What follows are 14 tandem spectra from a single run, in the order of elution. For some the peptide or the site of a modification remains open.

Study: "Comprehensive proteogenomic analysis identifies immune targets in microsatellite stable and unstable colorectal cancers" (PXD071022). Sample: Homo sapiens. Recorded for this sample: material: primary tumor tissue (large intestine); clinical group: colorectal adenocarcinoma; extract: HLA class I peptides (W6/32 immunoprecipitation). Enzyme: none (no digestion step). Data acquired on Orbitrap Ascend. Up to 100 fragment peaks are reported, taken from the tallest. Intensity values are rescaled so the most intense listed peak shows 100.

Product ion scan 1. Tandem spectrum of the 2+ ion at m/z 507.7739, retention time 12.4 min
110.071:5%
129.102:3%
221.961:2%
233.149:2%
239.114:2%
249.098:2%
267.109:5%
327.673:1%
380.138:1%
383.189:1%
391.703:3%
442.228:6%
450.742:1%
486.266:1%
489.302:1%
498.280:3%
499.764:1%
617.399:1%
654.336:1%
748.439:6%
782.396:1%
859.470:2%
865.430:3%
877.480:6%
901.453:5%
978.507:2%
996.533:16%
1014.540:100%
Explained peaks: 233.149 = y2 | 489.302 = y4 | 617.399 = y5 | 748.439 = y6 | 877.480 = y7 | 267.109 = b2 | 654.336 = b5 | 327.673 = b5^2 | 782.396 = b6 | 391.703 = b6^2 | 442.228 = b7^2 | 859.470 = y7-H2O | 249.098 = b2-H2O | 380.138 = b3-H2O | 383.189 = b6-NH3^2 | 865.430 = b7-H2O | 239.114 = a2 | 1014.540 = prec | 110.071 = imm H
Peptide: HEMKKQTL (99%)
Elemental formula: C43H75N13O13S | Measured neutral mass: 1013.533 Da | Order taken from the database: none

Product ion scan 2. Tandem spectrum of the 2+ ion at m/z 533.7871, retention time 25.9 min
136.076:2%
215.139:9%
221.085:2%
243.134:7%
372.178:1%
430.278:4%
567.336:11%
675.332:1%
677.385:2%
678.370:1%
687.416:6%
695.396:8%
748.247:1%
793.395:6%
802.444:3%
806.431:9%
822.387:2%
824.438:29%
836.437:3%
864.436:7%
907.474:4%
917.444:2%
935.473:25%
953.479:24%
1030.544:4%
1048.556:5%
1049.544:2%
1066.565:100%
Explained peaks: 430.278 = y4 | 567.336 = y5 | 695.396 = y6 | 824.438 = y7 | 953.479 = y8 | 243.134 = b2 | 372.178 = b3 | 793.395 = b6 | 864.436 = b7 | 935.473 = b8 | 678.370 = y6-NH3 | 806.431 = y7-H2O | 215.139 = a2 | 836.437 = a7 | 907.474 = a8 | 1066.565 = prec
Peptide: LEEQHRAAL (99%)
Elemental formula: C45H75N15O15 | Measured neutral mass: 1065.560 Da | Order taken from the database: none

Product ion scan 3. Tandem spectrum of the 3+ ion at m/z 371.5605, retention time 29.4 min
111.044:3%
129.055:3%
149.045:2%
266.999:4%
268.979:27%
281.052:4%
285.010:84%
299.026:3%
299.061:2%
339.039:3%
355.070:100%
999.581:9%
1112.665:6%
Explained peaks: 1112.665 = prec
Peptide: RRAALEQRL (60%)
Measured neutral mass: 1111.660 Da

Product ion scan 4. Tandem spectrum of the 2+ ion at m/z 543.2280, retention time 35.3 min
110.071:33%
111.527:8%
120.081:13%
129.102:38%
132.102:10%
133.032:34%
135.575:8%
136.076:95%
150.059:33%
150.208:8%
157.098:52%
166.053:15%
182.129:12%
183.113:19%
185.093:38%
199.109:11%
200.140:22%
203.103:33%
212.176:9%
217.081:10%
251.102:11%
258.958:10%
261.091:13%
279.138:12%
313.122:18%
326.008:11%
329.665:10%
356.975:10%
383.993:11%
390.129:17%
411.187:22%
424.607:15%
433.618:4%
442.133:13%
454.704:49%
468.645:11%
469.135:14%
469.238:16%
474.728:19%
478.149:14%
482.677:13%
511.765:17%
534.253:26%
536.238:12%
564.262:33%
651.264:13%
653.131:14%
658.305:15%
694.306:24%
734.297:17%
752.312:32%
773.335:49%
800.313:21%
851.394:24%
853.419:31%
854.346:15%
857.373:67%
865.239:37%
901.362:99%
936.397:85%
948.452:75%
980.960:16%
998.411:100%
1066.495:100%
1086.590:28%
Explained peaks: 150.059 = y1 | 313.122 = y2 | 800.313 = y6 | 901.362 = y7 | 998.411 = y8 | 185.093 = b2 | 658.305 = b6 | 773.335 = b7 | 936.397 = b8 | 157.098 = a2 | 536.238 = internal KEDY | 136.076 = imm Y
Peptide: SPTDKEDYM (99%)
Elemental formula: C45H68N10O19S | Measured neutral mass: 1084.441 Da | Order taken from the database: D4-E6

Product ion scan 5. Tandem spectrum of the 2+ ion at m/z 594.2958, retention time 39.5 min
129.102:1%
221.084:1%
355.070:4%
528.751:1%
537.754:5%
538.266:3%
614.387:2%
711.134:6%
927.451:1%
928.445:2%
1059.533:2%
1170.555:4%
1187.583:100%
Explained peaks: 927.451 = b7 | 528.751 = b8^2 | 1187.583 = prec
Peptide: REQRPMEEL (90%)
Elemental formula: C48H82N16O17S | Measured neutral mass: 1186.577 Da | Order taken from the database: R1-E7

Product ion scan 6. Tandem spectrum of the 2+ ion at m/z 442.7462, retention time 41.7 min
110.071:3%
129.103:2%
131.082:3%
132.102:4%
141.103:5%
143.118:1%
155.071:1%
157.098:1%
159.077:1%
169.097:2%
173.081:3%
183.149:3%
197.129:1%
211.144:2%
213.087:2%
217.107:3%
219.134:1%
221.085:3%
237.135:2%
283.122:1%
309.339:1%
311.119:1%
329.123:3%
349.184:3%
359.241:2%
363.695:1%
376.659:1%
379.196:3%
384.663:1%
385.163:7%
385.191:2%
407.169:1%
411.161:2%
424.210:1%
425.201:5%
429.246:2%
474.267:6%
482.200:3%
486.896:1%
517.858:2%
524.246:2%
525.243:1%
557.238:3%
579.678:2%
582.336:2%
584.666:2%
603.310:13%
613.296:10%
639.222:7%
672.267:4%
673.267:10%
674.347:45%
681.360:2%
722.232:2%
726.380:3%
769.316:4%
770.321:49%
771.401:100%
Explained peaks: 132.102 = y1 | 359.241 = y3 | 474.267 = y4 | 603.310 = y5 | 674.347 = y6 | 771.401 = y7 | 211.144 = b2 | 183.149 = a2 | 141.103 = internal PA-CO | 169.097 = internal PA
Peptide: LPAEDRAL (99%)
Elemental formula: C38H65N11O13 | Measured neutral mass: 883.478 Da | Order taken from the database: R6-A7

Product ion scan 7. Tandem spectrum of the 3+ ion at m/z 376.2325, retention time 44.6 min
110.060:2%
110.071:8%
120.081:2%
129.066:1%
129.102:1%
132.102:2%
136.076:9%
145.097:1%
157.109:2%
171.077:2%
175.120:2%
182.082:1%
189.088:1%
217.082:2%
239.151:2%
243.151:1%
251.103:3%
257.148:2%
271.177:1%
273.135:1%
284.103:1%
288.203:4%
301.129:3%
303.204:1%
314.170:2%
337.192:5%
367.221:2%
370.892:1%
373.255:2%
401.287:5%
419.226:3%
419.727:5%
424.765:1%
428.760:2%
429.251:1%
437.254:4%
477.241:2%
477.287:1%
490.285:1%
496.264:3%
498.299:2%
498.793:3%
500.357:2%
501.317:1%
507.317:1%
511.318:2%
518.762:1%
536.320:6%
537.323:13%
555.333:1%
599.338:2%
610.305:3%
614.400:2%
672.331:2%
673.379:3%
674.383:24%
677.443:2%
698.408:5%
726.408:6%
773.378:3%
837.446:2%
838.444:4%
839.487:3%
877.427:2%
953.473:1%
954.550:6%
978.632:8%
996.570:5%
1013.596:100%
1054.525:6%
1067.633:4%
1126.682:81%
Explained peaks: 132.102 = y1 | 288.203 = y2 | 401.287 = y3 | 500.357 = y4 | 614.400 = y5 | 157.109 = b2^2 | 257.148 = b4^2 | 314.170 = b5^2 | 726.408 = b6 | 839.487 = b7 | 498.299 = b8^2 | 271.177 = y2-NH3 | 367.221 = b3-NH3 | 496.264 = b4-NH3 | 610.305 = b5-NH3 | 698.408 = a6 | 1126.682 = prec
Peptide: RRAENVLRL (90%)
Elemental formula: C47H87N19O13 | Measured neutral mass: 1125.676 Da | Order taken from the database: A3-E4

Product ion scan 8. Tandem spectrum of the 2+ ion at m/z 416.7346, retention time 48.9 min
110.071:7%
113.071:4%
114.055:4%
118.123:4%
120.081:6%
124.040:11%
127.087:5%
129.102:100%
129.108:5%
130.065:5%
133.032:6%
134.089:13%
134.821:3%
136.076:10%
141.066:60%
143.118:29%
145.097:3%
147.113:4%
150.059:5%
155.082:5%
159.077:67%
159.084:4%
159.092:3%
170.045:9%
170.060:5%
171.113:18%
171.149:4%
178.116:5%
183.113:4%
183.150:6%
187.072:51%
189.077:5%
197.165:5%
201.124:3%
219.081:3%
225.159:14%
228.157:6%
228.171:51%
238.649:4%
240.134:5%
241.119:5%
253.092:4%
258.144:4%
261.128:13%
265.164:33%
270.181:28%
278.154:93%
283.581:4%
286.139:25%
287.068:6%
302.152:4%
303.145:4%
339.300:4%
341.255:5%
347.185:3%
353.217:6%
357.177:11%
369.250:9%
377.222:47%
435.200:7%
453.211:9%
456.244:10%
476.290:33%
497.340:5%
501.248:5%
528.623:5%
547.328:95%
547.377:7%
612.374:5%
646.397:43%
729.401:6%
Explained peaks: 150.059 = y1 | 278.154 = y2 | 377.222 = y3 | 476.290 = y4 | 238.649 = y4^2 | 547.328 = y5 | 646.397 = y6 | 187.072 = b2 | 286.139 = b3 | 357.177 = b4 | 456.244 = b5 | 261.128 = y2-NH3 | 159.077 = a2 | 258.144 = a3 | 143.118 = internal VA-CO | 171.113 = internal VA | 228.171 = internal VK | 270.181 = internal VAV | 369.250 = internal VAVV
Peptide: GEVAVVKM (99%)
Elemental formula: C36H65N9O11S | Measured neutral mass: 831.455 Da | Order taken from the database: G1-E2

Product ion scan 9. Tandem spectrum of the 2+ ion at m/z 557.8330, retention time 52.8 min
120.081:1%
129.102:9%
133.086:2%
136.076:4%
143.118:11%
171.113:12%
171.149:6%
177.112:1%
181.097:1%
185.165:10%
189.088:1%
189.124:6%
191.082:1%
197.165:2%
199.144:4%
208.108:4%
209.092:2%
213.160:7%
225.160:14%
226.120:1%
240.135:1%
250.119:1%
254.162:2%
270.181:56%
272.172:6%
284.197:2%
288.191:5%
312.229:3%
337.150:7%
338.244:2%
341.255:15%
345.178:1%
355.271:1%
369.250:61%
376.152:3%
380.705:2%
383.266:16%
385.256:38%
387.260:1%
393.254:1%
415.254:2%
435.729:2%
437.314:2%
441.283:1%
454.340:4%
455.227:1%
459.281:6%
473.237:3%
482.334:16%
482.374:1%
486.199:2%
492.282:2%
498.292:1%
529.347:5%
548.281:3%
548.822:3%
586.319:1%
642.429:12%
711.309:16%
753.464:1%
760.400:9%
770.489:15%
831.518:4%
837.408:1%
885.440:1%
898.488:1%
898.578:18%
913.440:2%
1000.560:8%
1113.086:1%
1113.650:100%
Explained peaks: 529.347 = y4 | 642.429 = y5 | 770.489 = y6 | 898.578 = y7 | 345.178 = b3 | 473.237 = b4 | 586.319 = b5 | 492.282 = b8^2 | 753.464 = y6-NH3 | 441.283 = y7-NH3^2 | 455.227 = b4-H2O | 189.088 = a2 | 548.822 = prec-H2O^2
Peptide: SEKQLIQRL (90%)
Elemental formula: C48H87N15O15 | Measured neutral mass: 1113.651 Da | Order taken from the database: S1-E2, I6-R8

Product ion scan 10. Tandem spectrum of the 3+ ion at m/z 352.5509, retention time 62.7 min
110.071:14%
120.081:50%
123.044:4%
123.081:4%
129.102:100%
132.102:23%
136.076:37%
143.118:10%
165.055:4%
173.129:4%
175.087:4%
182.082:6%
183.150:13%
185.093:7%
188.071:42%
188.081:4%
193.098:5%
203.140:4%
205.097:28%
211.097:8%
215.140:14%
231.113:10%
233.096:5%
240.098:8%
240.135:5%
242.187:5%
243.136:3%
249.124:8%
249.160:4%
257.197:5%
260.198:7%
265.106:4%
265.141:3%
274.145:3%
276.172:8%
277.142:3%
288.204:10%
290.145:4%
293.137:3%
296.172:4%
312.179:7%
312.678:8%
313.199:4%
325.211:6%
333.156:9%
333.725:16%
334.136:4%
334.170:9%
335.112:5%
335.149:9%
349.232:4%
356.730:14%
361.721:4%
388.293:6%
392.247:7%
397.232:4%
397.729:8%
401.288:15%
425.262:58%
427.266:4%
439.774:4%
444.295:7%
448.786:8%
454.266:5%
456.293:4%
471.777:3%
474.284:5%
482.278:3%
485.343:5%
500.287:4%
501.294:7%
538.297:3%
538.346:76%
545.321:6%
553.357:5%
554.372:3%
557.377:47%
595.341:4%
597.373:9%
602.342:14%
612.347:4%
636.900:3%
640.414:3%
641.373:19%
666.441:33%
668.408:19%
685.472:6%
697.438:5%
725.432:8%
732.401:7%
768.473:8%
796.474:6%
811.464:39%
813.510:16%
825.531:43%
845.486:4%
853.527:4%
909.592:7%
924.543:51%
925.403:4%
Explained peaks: 132.102 = y1 | 288.204 = y2 | 425.262 = y3 | 538.346 = y4 | 666.441 = y5 | 333.725 = y5^2 | 813.510 = y6 | 471.777 = y7^2 | 243.136 = b2 | 924.543 = b7 | 325.211 = y5-NH3^2 | 500.287 = b4-H2O | 454.266 = b7-NH3^2 | 215.140 = a2 | 110.071 = imm H | 120.081 = imm F
Peptide: LEFKLHRL (99%)
Elemental formula: C50H82N14O11 | Measured neutral mass: 1054.631 Da | Order taken from the database: none

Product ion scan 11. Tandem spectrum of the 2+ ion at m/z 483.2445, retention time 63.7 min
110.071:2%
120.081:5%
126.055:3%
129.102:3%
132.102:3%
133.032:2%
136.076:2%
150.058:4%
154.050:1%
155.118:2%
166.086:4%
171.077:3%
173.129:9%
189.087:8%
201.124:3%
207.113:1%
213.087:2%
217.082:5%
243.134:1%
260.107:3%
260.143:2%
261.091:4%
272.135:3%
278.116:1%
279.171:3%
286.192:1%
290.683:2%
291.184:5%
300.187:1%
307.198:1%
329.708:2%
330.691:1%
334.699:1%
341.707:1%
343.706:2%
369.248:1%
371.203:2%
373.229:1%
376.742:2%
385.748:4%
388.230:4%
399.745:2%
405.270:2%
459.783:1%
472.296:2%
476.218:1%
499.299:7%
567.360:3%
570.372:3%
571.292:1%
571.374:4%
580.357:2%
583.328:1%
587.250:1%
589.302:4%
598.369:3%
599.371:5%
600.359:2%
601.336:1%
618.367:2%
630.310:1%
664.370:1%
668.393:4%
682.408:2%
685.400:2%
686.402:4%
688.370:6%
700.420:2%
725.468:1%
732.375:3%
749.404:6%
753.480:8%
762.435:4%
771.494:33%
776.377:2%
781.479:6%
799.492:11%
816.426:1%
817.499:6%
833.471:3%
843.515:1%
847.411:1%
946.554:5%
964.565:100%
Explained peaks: 150.058 = y1 | 278.116 = y2 | 618.367 = y5 | 749.404 = y6 | 217.082 = b2 | 476.218 = b4 | 589.302 = b5 | 688.370 = b6 | 816.426 = b7 | 260.107 = y2-H2O | 261.091 = y2-NH3 | 601.336 = y5-NH3 | 732.375 = y6-NH3 | 571.292 = b5-H2O | 189.087 = a2
Peptide: SEMKLVQM (90%)
Elemental formula: C40H72N10O13S2 | Measured neutral mass: 964.474 Da | Order taken from the database: S1-E2

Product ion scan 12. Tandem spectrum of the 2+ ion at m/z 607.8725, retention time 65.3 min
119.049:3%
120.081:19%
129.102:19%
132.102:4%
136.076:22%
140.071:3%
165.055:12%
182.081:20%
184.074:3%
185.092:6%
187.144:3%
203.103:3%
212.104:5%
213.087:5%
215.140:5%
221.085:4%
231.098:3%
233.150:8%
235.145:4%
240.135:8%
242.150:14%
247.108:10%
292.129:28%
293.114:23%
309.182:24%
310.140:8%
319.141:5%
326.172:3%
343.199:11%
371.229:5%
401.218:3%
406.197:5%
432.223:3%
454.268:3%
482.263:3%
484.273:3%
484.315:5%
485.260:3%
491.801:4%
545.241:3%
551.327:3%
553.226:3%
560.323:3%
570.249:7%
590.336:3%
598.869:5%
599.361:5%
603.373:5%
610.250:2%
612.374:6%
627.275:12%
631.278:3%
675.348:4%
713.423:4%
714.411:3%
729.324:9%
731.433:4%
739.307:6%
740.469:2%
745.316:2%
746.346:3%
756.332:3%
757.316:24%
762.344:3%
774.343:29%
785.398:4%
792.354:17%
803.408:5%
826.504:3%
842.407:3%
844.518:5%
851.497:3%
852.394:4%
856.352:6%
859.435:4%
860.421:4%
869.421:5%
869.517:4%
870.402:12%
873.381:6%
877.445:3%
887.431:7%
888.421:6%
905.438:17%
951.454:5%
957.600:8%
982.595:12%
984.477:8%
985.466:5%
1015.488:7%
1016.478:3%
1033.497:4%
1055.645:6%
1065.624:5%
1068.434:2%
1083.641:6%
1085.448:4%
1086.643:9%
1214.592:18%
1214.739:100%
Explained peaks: 132.102 = y1 | 233.150 = y2 | 603.373 = y5 | 731.433 = y6 | 844.518 = y7 | 957.600 = y8 | 1086.643 = y9 | 371.229 = b3 | 484.315 = b4 | 612.374 = b5 | 740.469 = b6 | 869.517 = b7 | 982.595 = b8 | 491.801 = b8^2 | 1083.641 = b9 | 215.140 = y2-H2O | 713.423 = y6-H2O | 714.411 = y6-NH3 | 826.504 = y7-H2O | 240.135 = b2-H2O | 851.497 = b7-H2O | 1065.624 = b9-H2O | 1055.645 = a9 | 598.869 = prec-H2O^2 | 599.361 = prec-NH3^2 | 1214.739 = prec
Peptide: KELIQKELTI (99%)
Elemental formula: C55H99N13O17 | Measured neutral mass: 1213.730 Da | Order taken from the database: none
Further peaks fit a co-eluting peptide: ETDKNGFLQY (2+), giving 182.081 = y1 | 231.098 = b2 | 310.140 = y2 | 792.354 = b7 | 905.438 = b8 | 984.477 = y8 | 1033.497 = b9

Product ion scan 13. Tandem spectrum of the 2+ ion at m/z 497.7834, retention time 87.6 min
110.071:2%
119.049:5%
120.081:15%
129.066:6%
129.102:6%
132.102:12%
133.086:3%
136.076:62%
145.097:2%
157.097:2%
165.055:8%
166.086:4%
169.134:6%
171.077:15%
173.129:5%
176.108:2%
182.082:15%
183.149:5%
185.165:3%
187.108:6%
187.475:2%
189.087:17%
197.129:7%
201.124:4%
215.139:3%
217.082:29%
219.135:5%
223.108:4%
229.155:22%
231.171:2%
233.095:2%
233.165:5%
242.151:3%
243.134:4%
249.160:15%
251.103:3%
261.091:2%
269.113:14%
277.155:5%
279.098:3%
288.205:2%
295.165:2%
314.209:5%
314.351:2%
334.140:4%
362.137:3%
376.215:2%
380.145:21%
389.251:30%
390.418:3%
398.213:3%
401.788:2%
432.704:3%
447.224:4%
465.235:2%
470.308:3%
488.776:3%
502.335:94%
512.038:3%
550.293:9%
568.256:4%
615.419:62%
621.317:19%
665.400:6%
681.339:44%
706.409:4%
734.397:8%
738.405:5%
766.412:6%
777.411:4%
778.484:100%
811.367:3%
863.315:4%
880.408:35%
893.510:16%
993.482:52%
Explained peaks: 132.102 = y1 | 288.205 = y2 | 389.251 = y3 | 502.335 = y4 | 615.419 = y5 | 778.484 = y6 | 893.510 = y7 | 217.082 = b2 | 380.145 = b3 | 362.137 = b3-H2O | 189.087 = a2 | 488.776 = prec-H2O^2 | 197.129 = internal LT-H2O | 215.139 = internal LT | 249.160 = internal YL-CO | 251.103 = internal DY-CO | 277.155 = internal YL | 279.098 = internal DY | 136.076 = imm Y
Peptide: TDYLLTRL (99%)
Elemental formula: C45H75N11O14 | Measured neutral mass: 993.552 Da | Order taken from the database: none

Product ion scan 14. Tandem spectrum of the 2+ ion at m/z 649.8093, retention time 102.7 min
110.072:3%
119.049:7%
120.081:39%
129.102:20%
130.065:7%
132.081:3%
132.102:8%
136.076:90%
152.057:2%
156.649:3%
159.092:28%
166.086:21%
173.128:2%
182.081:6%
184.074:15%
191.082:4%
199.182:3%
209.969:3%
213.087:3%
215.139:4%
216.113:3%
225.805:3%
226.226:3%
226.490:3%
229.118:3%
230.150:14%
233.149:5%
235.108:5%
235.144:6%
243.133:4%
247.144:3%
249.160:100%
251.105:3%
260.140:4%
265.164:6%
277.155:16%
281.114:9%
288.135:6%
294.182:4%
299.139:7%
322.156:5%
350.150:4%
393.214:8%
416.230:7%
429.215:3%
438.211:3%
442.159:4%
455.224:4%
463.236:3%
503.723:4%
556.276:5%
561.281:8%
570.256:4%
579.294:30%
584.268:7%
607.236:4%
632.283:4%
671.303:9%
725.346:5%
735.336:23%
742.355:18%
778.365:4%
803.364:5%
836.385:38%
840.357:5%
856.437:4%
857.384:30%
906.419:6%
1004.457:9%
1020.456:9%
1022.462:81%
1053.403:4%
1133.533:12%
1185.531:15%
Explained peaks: 166.086 = y1 | 281.114 = y2 | 607.236 = y4 | 735.336 = y5 | 836.385 = y6 | 1022.462 = y7 | 1185.531 = y8 | 277.155 = b2 | 463.236 = b3 | 1133.533 = b8 | 1004.457 = y7-H2O | 584.268 = y8-H2O^2 | 249.160 = a2 | 230.150 = internal TK | 260.140 = internal WT-CO | 288.135 = internal WT | 322.156 = internal YW-CO | 350.150 = internal YW | 393.214 = internal TKY | 416.230 = internal WTK | 442.159 = internal YYD | 556.276 = internal TKYY | 570.256 = internal KYYD | 579.294 = internal YWTK | 120.081 = imm F | 136.076 = imm Y | 159.092 = imm W
Peptide: IYWTKYYDF (99%)
Elemental formula: C67H83N11O16 | Measured neutral mass: 1297.604 Da | Order taken from the database: none